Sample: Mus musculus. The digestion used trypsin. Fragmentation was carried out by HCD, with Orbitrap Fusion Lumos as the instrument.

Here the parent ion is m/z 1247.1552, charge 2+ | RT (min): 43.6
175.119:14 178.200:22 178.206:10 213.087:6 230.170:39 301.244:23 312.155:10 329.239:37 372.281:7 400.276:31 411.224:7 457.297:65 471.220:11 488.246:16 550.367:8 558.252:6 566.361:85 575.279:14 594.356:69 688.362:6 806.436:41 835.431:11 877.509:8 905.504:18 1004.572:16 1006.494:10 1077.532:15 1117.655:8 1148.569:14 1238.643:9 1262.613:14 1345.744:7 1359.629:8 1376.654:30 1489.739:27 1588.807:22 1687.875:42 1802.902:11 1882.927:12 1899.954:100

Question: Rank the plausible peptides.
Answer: (tmt)-VAGHPDVVINNAAGNFISPSER (high, 99%)

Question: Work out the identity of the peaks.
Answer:
175.119	y1
488.246	y4
575.279	y5
688.362	y6
835.431	y7
1006.494	y9
1077.532	y10
1148.569	y11
1262.613	y12
1376.654	y13
1489.739	y14
1588.807	y15
1687.875	y16
1802.902	y17
1899.954	y18
329.239	b1
400.276	b2
457.297	b3
594.356	b4
806.436	b6
905.504	b7
1004.572	b8
1117.655	b9
1345.744	b11
471.220	y4-NH3
558.252	y5-NH3
1359.629	y13-NH3
1882.927	y18-NH3
301.244	a1
372.281	a2
566.361	a4
877.509	a7
1238.643	prec-NH3 2+
213.087	internal PD
312.155	internal PDV
411.224	internal PDVV
230.170	cleaved tag

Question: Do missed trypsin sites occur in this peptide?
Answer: No site was missed.

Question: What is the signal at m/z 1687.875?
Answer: m/z: 1687.875 | Ion: y16 | Description: the last 16 residues (VVINNAAGNFISPSER), charge 1+